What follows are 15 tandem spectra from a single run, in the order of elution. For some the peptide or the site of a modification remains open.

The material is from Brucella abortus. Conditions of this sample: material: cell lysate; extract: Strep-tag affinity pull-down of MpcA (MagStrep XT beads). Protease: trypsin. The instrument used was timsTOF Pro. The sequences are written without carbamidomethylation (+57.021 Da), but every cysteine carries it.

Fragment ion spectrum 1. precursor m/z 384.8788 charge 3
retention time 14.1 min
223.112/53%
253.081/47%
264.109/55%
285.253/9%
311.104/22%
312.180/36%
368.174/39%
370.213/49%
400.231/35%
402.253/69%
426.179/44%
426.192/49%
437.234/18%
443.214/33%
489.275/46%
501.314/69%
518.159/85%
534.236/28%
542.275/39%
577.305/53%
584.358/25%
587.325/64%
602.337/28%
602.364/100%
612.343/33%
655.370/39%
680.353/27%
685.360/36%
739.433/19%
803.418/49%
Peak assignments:
| m/z | ion |
|---|---|
| 402.253 | y3 +QVR |
| 489.275 | y4 +S |
| 602.364 | y5 +L |
| 739.433 | y6 +H |
| 370.213 | y6^2+ |
| 584.358 | y5-18 |
| 534.236 | b5-17 |
Call: EVNAHLSQVR
Assignment confidence: 90%

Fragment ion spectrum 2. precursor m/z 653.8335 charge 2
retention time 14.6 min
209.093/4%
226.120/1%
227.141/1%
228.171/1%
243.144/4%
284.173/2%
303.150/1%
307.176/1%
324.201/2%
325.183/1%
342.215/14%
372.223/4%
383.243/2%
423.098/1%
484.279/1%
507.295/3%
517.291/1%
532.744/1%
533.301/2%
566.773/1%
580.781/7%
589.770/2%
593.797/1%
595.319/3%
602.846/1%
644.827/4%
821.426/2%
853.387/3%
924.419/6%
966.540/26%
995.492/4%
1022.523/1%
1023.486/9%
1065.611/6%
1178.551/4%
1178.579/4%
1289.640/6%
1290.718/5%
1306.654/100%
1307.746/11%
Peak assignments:
| m/z | ion |
|---|---|
| 284.173 | y2 +HK |
| 383.243 | y3 +V |
| 821.426 | y7 |
| 853.387 | b7 |
| 924.419 | b8 +A |
| 1023.486 | b9 +V |
| 580.781 | b10^2+ +H |
| 566.773 | y10-18^2+ |
| 995.492 | a9 |
| 644.827 | precursor-18^2+ |
| 1306.654 | precursor |
Call: REAEGFYAVHK
Assignment confidence: 90%
Looks chimeric with: NKVPALQANPQK, 2+, precursor 654.37. Ions: b2 243.144, b3 342.215, y3 372.223, y9 966.540, y10 1065.611

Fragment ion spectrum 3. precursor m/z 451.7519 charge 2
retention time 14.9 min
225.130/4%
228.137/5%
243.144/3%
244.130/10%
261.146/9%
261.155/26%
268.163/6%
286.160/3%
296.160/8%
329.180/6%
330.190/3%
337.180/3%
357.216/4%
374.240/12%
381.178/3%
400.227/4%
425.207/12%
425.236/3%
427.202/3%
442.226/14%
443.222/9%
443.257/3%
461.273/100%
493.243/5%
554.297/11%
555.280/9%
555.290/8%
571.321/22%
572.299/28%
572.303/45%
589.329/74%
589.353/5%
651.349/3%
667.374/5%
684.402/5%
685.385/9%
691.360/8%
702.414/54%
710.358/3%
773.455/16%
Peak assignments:
| m/z | ion |
|---|---|
| 261.155 | y2 +NK |
| 374.240 | y3 +L |
| 461.273 | y4 +S |
| 589.329 | y5 +Q |
| 702.414 | y6 +L |
| 773.455 | y7 +A |
| 442.226 | b4 |
| 243.144 | y2-18 |
| 244.130 | y2-17 |
| 357.216 | y3-17 |
| 443.257 | y4-18 |
| 571.321 | y5-18 |
| 572.303 | y5-17 |
| 286.160 | y5-18^2+ |
| 684.402 | y6-18 |
| 685.385 | y6-17 |
| 296.160 | b3-18 |
| 425.207 | b4-17 |
| 329.180 | int(LQS) |
| 443.222 | int(QSLN) |
Call: EALQSLNK
Assignment confidence: 99%

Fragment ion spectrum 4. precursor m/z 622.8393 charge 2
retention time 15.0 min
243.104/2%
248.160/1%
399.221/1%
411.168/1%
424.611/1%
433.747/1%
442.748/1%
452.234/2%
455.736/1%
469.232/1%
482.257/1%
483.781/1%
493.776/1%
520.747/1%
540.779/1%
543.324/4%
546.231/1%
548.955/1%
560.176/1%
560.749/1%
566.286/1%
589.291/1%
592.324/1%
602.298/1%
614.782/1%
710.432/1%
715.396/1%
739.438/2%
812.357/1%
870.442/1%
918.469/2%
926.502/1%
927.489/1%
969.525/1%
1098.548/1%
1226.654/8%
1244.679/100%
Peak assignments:
| m/z | ion |
|---|---|
| 248.160 | y2 +TK |
| 918.469 | y9 |
| 926.502 | b9 |
| 589.291 | y6-17 |
| 540.779 | b11-18^2+ |
| 1244.679 | precursor |
Call: AVRPTNVMGATK
Assignment confidence: 90%

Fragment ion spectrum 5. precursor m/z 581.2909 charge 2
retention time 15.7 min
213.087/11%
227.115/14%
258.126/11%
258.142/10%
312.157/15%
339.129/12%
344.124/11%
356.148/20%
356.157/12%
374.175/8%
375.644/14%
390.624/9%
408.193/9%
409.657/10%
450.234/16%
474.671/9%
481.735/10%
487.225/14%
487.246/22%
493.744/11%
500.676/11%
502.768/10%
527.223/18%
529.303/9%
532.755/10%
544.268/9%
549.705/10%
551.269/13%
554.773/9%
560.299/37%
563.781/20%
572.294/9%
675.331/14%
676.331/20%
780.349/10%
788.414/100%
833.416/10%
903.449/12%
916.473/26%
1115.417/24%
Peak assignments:
| m/z | ion |
|---|---|
| 560.299 | y5 |
| 675.331 | y6 +D |
| 788.414 | y7 +I |
| 916.473 | y8 +Q |
| 487.246 | b5 |
| 258.142 | y2-17 |
| 493.744 | y9-17^2+ |
| 544.268 | y10-17^2+ |
| 356.157 | b4-18 |
Call: GTSQIDGDLQK
Assignment confidence: 90%

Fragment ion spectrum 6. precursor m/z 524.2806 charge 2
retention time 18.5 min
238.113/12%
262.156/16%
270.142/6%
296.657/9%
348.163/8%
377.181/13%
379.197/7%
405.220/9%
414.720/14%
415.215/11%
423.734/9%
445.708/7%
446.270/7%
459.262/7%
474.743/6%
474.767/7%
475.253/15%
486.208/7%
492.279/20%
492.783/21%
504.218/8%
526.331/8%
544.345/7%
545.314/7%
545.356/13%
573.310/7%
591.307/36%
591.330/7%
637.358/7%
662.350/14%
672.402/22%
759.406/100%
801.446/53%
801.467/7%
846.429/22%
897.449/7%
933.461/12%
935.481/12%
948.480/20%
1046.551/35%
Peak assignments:
| m/z | ion |
|---|---|
| 544.345 | y6 |
| 672.402 | y7 +Q |
| 801.446 | y8 +E |
| 948.480 | y9 +M(ox) |
| 474.743 | y9^2+ |
| 504.218 | b4 |
| 348.163 | a3 |
| 492.279 | precursor-64^2+ |
| 492.783 | precursor-64^2+ 13C |
Call: VM(ox)EQVGAGIK
Assignment confidence: 90%

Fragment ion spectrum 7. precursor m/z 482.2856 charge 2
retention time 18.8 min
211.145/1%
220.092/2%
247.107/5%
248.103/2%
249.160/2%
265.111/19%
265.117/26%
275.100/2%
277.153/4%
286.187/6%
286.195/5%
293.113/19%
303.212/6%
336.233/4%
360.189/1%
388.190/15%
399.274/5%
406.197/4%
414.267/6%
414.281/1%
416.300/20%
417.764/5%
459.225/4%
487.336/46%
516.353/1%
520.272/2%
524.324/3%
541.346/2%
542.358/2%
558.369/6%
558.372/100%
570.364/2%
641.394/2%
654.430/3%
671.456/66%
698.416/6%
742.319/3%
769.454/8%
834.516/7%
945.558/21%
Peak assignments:
| m/z | ion |
|---|---|
| 303.212 | y2 +KR |
| 416.300 | y3 +I |
| 487.336 | y4 +A |
| 558.372 | y5 +A |
| 671.456 | y6 +L |
| 336.233 | y6^2+ |
| 834.516 | y7 +Y |
| 417.764 | y7^2+ |
| 293.113 | b2 +EY |
| 406.197 | b3 +L |
| 286.187 | y2-17 |
| 399.274 | y3-17 |
| 541.346 | y5-17 |
| 654.430 | y6-17 |
| 275.100 | b2-18 |
| 388.190 | b3-18 |
| 459.225 | b4-18 |
| 265.117 | a2 |
| 249.160 | int(YL-28) |
| 277.153 | int(YL) |
Call: EYLAAIKR
Assignment confidence: 99%

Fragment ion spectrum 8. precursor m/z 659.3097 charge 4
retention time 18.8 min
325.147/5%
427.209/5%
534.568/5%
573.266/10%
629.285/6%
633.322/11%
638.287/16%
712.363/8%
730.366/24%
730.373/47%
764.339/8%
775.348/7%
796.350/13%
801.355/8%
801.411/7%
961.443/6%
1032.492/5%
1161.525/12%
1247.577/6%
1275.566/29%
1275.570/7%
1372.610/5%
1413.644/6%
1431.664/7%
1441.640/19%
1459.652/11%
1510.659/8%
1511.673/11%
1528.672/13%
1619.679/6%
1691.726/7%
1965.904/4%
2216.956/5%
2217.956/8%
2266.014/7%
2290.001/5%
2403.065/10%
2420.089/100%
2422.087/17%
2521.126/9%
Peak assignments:
| m/z | ion |
|---|---|
| 633.322 | y6 |
| 730.373 | y7 +P |
| 801.411 | y8 +A |
| 961.443 | y9 +C |
| 573.266 | y11^2+ +PS |
| 1965.904 | y18 |
| 2266.014 | y20 +YH |
| 2420.089 | y22 +PG |
| 2521.126 | y23 +T |
| 712.363 | y7-18 |
| 2403.065 | y22-17 |
Call: LTPGYHGFHVHENPSCAPGEKDGK
Assignment confidence: 90%

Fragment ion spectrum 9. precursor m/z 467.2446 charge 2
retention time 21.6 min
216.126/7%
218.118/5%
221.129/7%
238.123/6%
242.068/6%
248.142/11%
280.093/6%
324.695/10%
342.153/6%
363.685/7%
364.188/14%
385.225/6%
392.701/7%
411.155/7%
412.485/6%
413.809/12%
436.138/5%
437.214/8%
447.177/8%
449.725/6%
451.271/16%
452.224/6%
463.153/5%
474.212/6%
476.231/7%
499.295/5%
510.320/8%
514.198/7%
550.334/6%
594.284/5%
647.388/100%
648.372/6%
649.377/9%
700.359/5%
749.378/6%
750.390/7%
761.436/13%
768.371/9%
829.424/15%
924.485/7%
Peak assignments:
| m/z | ion |
|---|---|
| 451.271 | y3 +YLR |
| 550.334 | y4 +V |
| 647.388 | y5 +P |
| 761.436 | y6 +N |
Call: DGNPVYLR
Assignment confidence: 99%

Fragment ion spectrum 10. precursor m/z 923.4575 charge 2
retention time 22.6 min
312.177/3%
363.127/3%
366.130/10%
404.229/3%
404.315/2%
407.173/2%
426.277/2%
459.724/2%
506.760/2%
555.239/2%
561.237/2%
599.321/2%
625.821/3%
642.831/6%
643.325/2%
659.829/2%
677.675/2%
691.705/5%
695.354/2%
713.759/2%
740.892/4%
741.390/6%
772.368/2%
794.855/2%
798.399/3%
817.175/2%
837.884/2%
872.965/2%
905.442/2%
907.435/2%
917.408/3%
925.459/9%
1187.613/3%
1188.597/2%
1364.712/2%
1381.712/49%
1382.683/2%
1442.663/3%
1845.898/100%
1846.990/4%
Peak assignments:
| m/z | ion |
|---|---|
| 404.229 | y4 |
| 1187.613 | y12 |
| 642.831 | y13^2+ +P |
| 1381.712 | y14 +P |
| 740.892 | y15^2+ +V |
| 798.399 | y16^2+ +D |
| 366.130 | b3 +SYD |
| 1442.663 | b14 |
| 772.368 | b15^2+ +T |
| 1845.898 | precursor |
| 741.390 | y15^2+ 13C |
Call: SYDVPPPGGESLKDTGAR
Assignment confidence: 90%

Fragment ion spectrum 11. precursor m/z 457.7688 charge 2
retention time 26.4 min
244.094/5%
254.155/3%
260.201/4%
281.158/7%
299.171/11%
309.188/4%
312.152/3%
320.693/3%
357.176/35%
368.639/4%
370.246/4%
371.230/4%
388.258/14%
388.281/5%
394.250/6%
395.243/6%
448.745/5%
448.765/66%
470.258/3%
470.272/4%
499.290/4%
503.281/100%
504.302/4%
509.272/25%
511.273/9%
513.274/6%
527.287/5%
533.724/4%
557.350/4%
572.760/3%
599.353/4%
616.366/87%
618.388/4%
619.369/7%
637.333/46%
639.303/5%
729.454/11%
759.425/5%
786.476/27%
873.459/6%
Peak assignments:
| m/z | ion |
|---|---|
| 260.201 | y2 +IK |
| 388.258 | y3 +Q |
| 503.281 | y4 +D |
| 616.366 | y5 +I |
| 729.454 | y6 +I |
| 786.476 | y7 +G |
| 299.171 | b3 +QGI |
| 527.287 | b5 +ID |
| 370.246 | y3-18 |
| 371.230 | y3-17 |
| 281.158 | b3-18 |
| 394.250 | b4-18 |
| 509.272 | b5-18 |
| 637.333 | b6-18 |
| 499.290 | a5 |
| 448.765 | precursor-18^2+ |
| 244.094 | int(DQ) |
| 357.176 | int(IDQ) |
Call: QGIIDQIK
Assignment confidence: 99%

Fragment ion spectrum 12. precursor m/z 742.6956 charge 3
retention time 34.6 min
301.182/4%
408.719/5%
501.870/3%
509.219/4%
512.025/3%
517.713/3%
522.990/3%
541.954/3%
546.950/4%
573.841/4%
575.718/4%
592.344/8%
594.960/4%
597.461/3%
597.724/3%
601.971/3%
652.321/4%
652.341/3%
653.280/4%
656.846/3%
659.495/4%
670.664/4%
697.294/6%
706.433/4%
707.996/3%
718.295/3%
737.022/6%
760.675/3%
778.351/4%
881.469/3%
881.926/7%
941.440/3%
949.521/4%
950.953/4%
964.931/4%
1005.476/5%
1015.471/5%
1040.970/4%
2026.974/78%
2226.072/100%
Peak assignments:
| m/z | ion |
|---|---|
| 301.182 | y3 +PGK |
| 592.344 | y5 +YK |
| 2026.974 | y18 |
| 697.294 | b13^2+ |
| 1005.476 | y18-17^2+ |
| 737.022 | precursor-17^3+ |
| 2226.072 | precursor |
Call: AQPYHFGDGGTFDQIYKPGK
Assignment confidence: 60%

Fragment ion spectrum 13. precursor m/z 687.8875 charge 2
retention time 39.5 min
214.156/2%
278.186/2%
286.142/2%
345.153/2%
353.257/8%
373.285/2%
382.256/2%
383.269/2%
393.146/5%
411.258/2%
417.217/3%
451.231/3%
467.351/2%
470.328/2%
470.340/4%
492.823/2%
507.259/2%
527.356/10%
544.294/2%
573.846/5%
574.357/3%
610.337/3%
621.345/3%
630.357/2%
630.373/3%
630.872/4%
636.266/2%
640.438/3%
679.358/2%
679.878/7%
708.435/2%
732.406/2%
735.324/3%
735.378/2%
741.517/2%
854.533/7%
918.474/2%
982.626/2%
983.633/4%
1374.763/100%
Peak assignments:
| m/z | ion |
|---|---|
| 373.285 | y3 +LLK |
| 470.328 | y4 +P |
| 527.356 | y5 +G |
| 640.438 | y6 +L |
| 854.533 | y8 +DV |
| 982.626 | y9 +K |
| 630.373 | y11^2+ +NY |
| 393.146 | b3 +DNY |
| 636.266 | b5 +KD |
| 735.324 | b6 +V |
| 1374.763 | precursor |
| 630.872 | y11^2+ 13C |
Call: DNYKDVLGPLLK
Assignment confidence: 99%

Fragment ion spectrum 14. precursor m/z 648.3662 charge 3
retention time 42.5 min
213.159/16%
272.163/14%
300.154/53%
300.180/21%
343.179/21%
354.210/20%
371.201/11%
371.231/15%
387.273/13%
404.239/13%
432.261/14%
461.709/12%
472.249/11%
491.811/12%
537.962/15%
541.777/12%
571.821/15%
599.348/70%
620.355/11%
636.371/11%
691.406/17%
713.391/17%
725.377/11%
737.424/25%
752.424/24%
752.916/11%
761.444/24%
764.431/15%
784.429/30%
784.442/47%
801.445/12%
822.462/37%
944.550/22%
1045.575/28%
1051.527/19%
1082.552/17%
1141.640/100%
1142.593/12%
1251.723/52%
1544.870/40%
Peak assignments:
| m/z | ion |
|---|---|
| 387.273 | y3 +LVR |
| 599.348 | y5 +PD |
| 300.180 | y5^2+ |
| 713.391 | y6 +N |
| 784.429 | y7 +A |
| 1141.640 | y10 +PFI |
| 737.424 | y13^2+ +FGK |
| 1544.870 | y14 +A |
| 822.462 | y15^2+ +V |
| 300.154 | b3 +ADL |
| 1251.723 | y11-18 |
| 764.431 | y14-17^2+ |
| 571.821 | b11-17^2+ |
| 272.163 | a3 |
| 213.159 | int(LV) |
Call: ADLVAFGKPFIANPDLVR
Assignment confidence: 90%

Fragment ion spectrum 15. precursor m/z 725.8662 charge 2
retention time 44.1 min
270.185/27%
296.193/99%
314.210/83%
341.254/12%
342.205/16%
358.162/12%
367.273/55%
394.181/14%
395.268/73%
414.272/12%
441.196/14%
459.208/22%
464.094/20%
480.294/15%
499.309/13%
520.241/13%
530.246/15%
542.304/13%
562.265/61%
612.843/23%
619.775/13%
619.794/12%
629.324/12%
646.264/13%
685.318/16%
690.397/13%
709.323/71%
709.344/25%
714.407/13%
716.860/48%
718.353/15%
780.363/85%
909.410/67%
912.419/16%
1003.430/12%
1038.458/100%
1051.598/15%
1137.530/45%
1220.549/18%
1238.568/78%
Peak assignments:
| m/z | ion |
|---|---|
| 562.265 | y5 |
| 709.323 | y6 +F |
| 780.363 | y7 +A |
| 909.410 | y8 +E |
| 1038.458 | y9 +E |
| 1137.530 | y10 +V |
| 1238.568 | y11 +T |
| 619.794 | y11^2+ |
| 314.210 | b3 +LVT |
| 1220.549 | y11-18 |
| 296.193 | b3-18 |
| 395.268 | b4-18 |
| 716.860 | precursor-18^2+ |
| 358.162 | int(VEE) |
| 459.208 | int(TVEE) |
Call: LVTVEEAFGGWDK
Assignment confidence: 99%